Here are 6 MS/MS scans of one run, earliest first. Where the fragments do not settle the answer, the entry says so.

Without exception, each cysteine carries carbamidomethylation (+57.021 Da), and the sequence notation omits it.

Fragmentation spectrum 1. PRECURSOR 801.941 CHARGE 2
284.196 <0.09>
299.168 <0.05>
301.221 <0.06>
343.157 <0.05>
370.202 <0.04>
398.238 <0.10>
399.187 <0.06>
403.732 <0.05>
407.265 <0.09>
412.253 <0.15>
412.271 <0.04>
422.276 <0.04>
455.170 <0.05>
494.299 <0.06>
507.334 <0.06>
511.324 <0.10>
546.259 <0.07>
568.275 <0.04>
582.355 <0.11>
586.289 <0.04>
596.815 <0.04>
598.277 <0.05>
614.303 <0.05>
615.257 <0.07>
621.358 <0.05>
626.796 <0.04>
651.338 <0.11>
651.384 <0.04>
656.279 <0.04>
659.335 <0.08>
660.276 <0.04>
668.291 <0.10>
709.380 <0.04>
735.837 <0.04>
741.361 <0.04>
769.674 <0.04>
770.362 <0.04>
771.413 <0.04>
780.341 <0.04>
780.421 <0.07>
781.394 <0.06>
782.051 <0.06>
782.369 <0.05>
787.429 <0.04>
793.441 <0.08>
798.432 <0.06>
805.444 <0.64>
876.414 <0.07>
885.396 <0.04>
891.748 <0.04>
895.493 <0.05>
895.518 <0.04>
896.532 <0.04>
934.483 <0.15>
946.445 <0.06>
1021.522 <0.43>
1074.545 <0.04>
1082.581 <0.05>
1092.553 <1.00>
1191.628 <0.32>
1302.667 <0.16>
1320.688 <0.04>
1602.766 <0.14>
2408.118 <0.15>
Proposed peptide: VLAQVASEPSDVFLK (99%)
Neutral mass: 1601.867 Da
Matched peaks:
284.196 <0.09> = b3
299.168 <0.05> = AQV internal
301.221 <0.06> = ?
343.157 <0.05> = ?
370.202 <0.04> = ?
398.238 <0.10> = ?
399.187 <0.06> = PSDV internal
403.732 <0.05> = ?
407.265 <0.09> = y3
412.253 <0.15> = b4
412.271 <0.04> = ?
422.276 <0.04> = ?
455.170 <0.05> = ?
494.299 <0.06> = b5-NH3
507.334 <0.06> = ?
511.324 <0.10> = b5
546.259 <0.07> = ?
568.275 <0.04> = ?
582.355 <0.11> = b6
586.289 <0.04> = ?
596.815 <0.04> = ?
598.277 <0.05> = ?
614.303 <0.05> = ?
615.257 <0.07> = ?
621.358 <0.05> = y5
626.796 <0.04> = ?
651.338 <0.11> = y12-H2O++
651.384 <0.04> = b7-H2O
656.279 <0.04> = ?
659.335 <0.08> = PSDVFL internal
660.276 <0.04> = ?
668.291 <0.10> = ?
709.380 <0.04> = ?
735.837 <0.04> = ?
741.361 <0.04> = ?
769.674 <0.04> = ?
770.362 <0.04> = ?
771.413 <0.04> = ?
780.341 <0.04> = ?
780.421 <0.07> = b8-H2O
781.394 <0.06> = b8-NH3
782.051 <0.06> = ?
782.369 <0.05> = ?
787.429 <0.04> = y7-H2O
793.441 <0.08> = ?
798.432 <0.06> = b8
805.444 <0.64> = y7
876.414 <0.07> = ?
885.396 <0.04> = ?
891.748 <0.04> = ?
895.493 <0.05> = b9
895.518 <0.04> = ?
896.532 <0.04> = ?
934.483 <0.15> = y8
946.445 <0.06> = ?
1021.522 <0.43> = y9
1074.545 <0.04> = y10-H2O
1082.581 <0.05> = ?
1092.553 <1.00> = y10
1191.628 <0.32> = y11
1302.667 <0.16> = y12-NH3
1320.688 <0.04> = ?
1602.766 <0.14> = ?
2408.118 <0.15> = ?

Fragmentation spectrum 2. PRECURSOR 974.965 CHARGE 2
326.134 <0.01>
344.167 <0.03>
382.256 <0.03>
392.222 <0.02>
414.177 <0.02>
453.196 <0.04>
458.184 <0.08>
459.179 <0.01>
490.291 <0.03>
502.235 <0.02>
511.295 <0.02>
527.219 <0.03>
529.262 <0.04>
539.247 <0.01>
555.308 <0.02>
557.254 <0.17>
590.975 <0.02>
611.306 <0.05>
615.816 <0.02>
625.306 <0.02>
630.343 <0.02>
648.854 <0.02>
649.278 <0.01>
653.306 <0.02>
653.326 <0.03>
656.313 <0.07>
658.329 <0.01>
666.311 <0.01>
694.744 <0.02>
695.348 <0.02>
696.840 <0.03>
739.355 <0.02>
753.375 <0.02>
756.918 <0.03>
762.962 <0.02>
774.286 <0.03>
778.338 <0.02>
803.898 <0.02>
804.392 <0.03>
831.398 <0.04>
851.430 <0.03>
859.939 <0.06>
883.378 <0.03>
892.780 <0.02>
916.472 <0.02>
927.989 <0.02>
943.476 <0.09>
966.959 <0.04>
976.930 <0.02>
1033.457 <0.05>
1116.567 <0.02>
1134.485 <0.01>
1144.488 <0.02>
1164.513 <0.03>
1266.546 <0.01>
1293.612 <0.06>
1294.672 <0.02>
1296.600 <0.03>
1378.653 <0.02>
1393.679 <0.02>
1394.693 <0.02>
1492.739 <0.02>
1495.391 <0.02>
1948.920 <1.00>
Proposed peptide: DDLNVVLFSDHGM(ox)TELK (45%); else DDINVVLFSDHGM(ox)TELK (45%)
The I/L forms fit the peaks equally well.
Neutral mass: 1947.915 Da
Matched peaks, assuming the first:
326.134 <0.01> = b3-H2O
344.167 <0.03> = ?
382.256 <0.03> = ?
392.222 <0.02> = ?
414.177 <0.02> = ?
453.196 <0.04> = ?
458.184 <0.08> = b4
459.179 <0.01> = ?
490.291 <0.03> = ?
502.235 <0.02> = ?
511.295 <0.02> = ?
527.219 <0.03> = ?
529.262 <0.04> = a5
539.247 <0.01> = b5-H2O
555.308 <0.02> = ?
557.254 <0.17> = b5
590.975 <0.02> = ?
611.306 <0.05> = ?
615.816 <0.02> = ?
625.306 <0.02> = ?
630.343 <0.02> = y6-CH4SO
648.854 <0.02> = ?
649.278 <0.01> = ?
653.306 <0.02> = ?
653.326 <0.03> = ?
656.313 <0.07> = ?
658.329 <0.01> = ?
666.311 <0.01> = ?
694.744 <0.02> = ?
695.348 <0.02> = ?
696.840 <0.03> = y12++
739.355 <0.02> = ?
753.375 <0.02> = ?
756.918 <0.03> = ?
762.962 <0.02> = ?
774.286 <0.03> = ?
778.338 <0.02> = ?
803.898 <0.02> = ?
804.392 <0.03> = ?
831.398 <0.04> = y7
851.430 <0.03> = y15-NH3++
859.939 <0.06> = y15++
883.378 <0.03> = ?
892.780 <0.02> = ?
916.472 <0.02> = b8
927.989 <0.02> = ?
943.476 <0.09> = ?
966.959 <0.04> = ?
976.930 <0.02> = ?
1033.457 <0.05> = y9
1116.567 <0.02> = ?
1134.485 <0.01> = ?
1144.488 <0.02> = ?
1164.513 <0.03> = ?
1266.546 <0.01> = ?
1293.612 <0.06> = y11
1294.672 <0.02> = ?
1296.600 <0.03> = ?
1378.653 <0.02> = ?
1393.679 <0.02> = ?
1394.693 <0.02> = ?
1492.739 <0.02> = ?
1495.391 <0.02> = ?
1948.920 <1.00> = prec

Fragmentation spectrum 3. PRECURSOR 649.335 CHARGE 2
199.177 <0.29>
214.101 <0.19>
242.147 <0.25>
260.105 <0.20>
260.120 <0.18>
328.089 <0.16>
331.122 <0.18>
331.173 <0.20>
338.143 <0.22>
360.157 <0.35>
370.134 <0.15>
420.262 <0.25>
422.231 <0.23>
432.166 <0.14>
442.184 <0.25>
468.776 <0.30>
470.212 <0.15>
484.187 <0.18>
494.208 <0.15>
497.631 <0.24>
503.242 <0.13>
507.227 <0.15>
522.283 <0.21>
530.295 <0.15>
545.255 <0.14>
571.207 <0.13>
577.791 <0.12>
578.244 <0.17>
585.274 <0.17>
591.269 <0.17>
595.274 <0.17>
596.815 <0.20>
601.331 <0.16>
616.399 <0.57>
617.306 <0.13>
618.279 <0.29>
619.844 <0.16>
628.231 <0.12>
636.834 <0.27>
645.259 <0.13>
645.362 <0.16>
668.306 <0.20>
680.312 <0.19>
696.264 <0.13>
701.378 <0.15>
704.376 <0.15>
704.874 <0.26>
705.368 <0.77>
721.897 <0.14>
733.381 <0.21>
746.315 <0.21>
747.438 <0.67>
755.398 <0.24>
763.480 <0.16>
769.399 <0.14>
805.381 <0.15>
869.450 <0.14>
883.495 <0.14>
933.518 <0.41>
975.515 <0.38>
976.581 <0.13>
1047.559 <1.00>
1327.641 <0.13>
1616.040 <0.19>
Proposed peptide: SYGGWMVSLVAK (90%)
Neutral mass: 1296.655 Da
Matched peaks:
199.177 <0.29> = ?
214.101 <0.19> = ?
242.147 <0.25> = ?
260.105 <0.20> = ?
260.120 <0.18> = ?
328.089 <0.16> = ?
331.122 <0.18> = ?
331.173 <0.20> = ?
338.143 <0.22> = ?
360.157 <0.35> = ?
370.134 <0.15> = ?
420.262 <0.25> = ?
422.231 <0.23> = ?
432.166 <0.14> = ?
442.184 <0.25> = ?
468.776 <0.30> = ?
470.212 <0.15> = ?
484.187 <0.18> = ?
494.208 <0.15> = ?
497.631 <0.24> = ?
503.242 <0.13> = ?
507.227 <0.15> = ?
522.283 <0.21> = ?
530.295 <0.15> = ?
545.255 <0.14> = ?
571.207 <0.13> = ?
577.791 <0.12> = ?
578.244 <0.17> = ?
585.274 <0.17> = ?
591.269 <0.17> = ?
595.274 <0.17> = ?
596.815 <0.20> = y11-H2O++
601.331 <0.16> = ?
616.399 <0.57> = y6
617.306 <0.13> = ?
618.279 <0.29> = ?
619.844 <0.16> = ?
628.231 <0.12> = ?
636.834 <0.27> = ?
645.259 <0.13> = ?
645.362 <0.16> = ?
668.306 <0.20> = ?
680.312 <0.19> = ?
696.264 <0.13> = ?
701.378 <0.15> = ?
704.376 <0.15> = ?
704.874 <0.26> = ?
705.368 <0.77> = ?
721.897 <0.14> = ?
733.381 <0.21> = ?
746.315 <0.21> = ?
747.438 <0.67> = y7
755.398 <0.24> = ?
763.480 <0.16> = ?
769.399 <0.14> = ?
805.381 <0.15> = ?
869.450 <0.14> = ?
883.495 <0.14> = ?
933.518 <0.41> = y8
975.515 <0.38> = ?
976.581 <0.13> = ?
1047.559 <1.00> = y10
1327.641 <0.13> = ?
1616.040 <0.19> = ?

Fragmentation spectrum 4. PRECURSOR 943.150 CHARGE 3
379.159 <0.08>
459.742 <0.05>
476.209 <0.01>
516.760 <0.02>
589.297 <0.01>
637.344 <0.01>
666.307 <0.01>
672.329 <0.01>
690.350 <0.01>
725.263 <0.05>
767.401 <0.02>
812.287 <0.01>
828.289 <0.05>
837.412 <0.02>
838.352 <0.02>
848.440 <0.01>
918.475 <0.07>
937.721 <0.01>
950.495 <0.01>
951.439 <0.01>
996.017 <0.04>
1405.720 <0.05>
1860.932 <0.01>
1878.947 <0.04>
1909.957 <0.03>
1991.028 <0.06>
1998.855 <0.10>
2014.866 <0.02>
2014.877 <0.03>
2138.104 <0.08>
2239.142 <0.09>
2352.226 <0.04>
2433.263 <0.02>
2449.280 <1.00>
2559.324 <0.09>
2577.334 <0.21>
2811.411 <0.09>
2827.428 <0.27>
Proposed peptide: SYQPLTFIQTDKPIYNPGQTVNFR (90%)
Neutral mass: 2826.428 Da
Matched peaks:
379.159 <0.08> = b3
459.742 <0.05> = y8++
476.209 <0.01> = b4
516.760 <0.02> = y9++
589.297 <0.01> = b5
637.344 <0.01> = ?
666.307 <0.01> = ?
672.329 <0.01> = b6-H2O
690.350 <0.01> = b6
725.263 <0.05> = ?
767.401 <0.02> = y13++
812.287 <0.01> = ?
828.289 <0.05> = ?
837.412 <0.02> = b7
838.352 <0.02> = ?
848.440 <0.01> = ?
918.475 <0.07> = y8
937.721 <0.01> = ?
950.495 <0.01> = b8
951.439 <0.01> = ?
996.017 <0.04> = y17++
1405.720 <0.05> = y12
1860.932 <0.01> = y16-NH3
1878.947 <0.04> = ?
1909.957 <0.03> = b16
1991.028 <0.06> = y17
1998.855 <0.10> = ?
2014.866 <0.02> = ?
2014.877 <0.03> = ?
2138.104 <0.08> = y18
2239.142 <0.09> = y19
2352.226 <0.04> = y20
2433.263 <0.02> = ?
2449.280 <1.00> = y21
2559.324 <0.09> = y22-H2O
2577.334 <0.21> = y22
2811.411 <0.09> = ?
2827.428 <0.27> = prec

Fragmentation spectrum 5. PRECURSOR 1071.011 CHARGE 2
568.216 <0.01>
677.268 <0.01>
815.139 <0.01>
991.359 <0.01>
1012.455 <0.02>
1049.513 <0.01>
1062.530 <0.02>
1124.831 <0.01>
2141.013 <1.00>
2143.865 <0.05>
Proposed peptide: VPDTITTWETEVFCLSSR (60%)
Neutral mass: 2140.007 Da
Matched peaks:
568.216 <0.01> = ?
677.268 <0.01> = ?
815.139 <0.01> = ?
991.359 <0.01> = ?
1012.455 <0.02> = ?
1049.513 <0.01> = ?
1062.530 <0.02> = ?
1124.831 <0.01> = ?
2141.013 <1.00> = prec
2143.865 <0.05> = ?

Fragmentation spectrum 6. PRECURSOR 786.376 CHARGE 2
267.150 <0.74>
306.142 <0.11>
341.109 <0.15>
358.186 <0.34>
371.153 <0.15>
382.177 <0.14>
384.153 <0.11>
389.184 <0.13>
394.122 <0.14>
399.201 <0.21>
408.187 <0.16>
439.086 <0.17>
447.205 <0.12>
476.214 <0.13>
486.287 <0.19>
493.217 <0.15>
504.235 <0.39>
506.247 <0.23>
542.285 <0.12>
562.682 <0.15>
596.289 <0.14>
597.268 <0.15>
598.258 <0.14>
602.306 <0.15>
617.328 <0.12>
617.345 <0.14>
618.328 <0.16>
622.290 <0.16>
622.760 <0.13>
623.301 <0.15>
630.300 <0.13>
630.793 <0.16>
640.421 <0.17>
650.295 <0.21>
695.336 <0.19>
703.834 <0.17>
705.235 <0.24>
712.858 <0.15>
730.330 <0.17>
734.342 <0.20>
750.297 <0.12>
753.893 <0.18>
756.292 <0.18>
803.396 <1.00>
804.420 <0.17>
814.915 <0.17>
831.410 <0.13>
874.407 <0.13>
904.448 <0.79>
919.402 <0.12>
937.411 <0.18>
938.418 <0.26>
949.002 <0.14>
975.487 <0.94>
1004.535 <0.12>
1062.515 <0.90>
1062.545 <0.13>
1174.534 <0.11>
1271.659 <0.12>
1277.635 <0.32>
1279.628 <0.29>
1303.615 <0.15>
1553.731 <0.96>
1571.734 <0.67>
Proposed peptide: FFSQSATWIEAER (99%)
Neutral mass: 1570.737 Da
Matched peaks:
267.150 <0.74> = a2
306.142 <0.11> = ?
341.109 <0.15> = ?
358.186 <0.34> = ?
371.153 <0.15> = ?
382.177 <0.14> = b3
384.153 <0.11> = ?
389.184 <0.13> = ?
394.122 <0.14> = ?
399.201 <0.21> = ?
408.187 <0.16> = ?
439.086 <0.17> = ?
447.205 <0.12> = ?
476.214 <0.13> = ?
486.287 <0.19> = ?
493.217 <0.15> = b4-NH3
504.235 <0.39> = y4
506.247 <0.23> = ?
542.285 <0.12> = ?
562.682 <0.15> = ?
596.289 <0.14> = ?
597.268 <0.15> = b5
598.258 <0.14> = ?
602.306 <0.15> = ?
617.328 <0.12> = y5
617.345 <0.14> = ?
618.328 <0.16> = ?
622.290 <0.16> = ?
622.760 <0.13> = ?
623.301 <0.15> = ?
630.300 <0.13> = y11-H2O++
630.793 <0.16> = y11-NH3++
640.421 <0.17> = ?
650.295 <0.21> = b6-H2O
695.336 <0.19> = ?
703.834 <0.17> = y12-H2O++
705.235 <0.24> = ?
712.858 <0.15> = y12++
730.330 <0.17> = ?
734.342 <0.20> = ?
750.297 <0.12> = ?
753.893 <0.18> = ?
756.292 <0.18> = ?
803.396 <1.00> = y6
804.420 <0.17> = ?
814.915 <0.17> = ?
831.410 <0.13> = ?
874.407 <0.13> = ?
904.448 <0.79> = y7
919.402 <0.12> = ?
937.411 <0.18> = b8-H2O
938.418 <0.26> = b8-NH3
949.002 <0.14> = ?
975.487 <0.94> = y8
1004.535 <0.12> = ?
1062.515 <0.90> = y9
1062.545 <0.13> = ?
1174.534 <0.11> = ?
1271.659 <0.12> = ?
1277.635 <0.32> = y11
1279.628 <0.29> = ?
1303.615 <0.15> = ?
1553.731 <0.96> = ?
1571.734 <0.67> = ?

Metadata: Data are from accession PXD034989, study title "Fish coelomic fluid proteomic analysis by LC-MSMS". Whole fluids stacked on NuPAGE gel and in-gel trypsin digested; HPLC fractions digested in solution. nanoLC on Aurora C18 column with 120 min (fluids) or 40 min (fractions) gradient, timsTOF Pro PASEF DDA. enzyme=trypsin. Acquired on timsTOF Pro.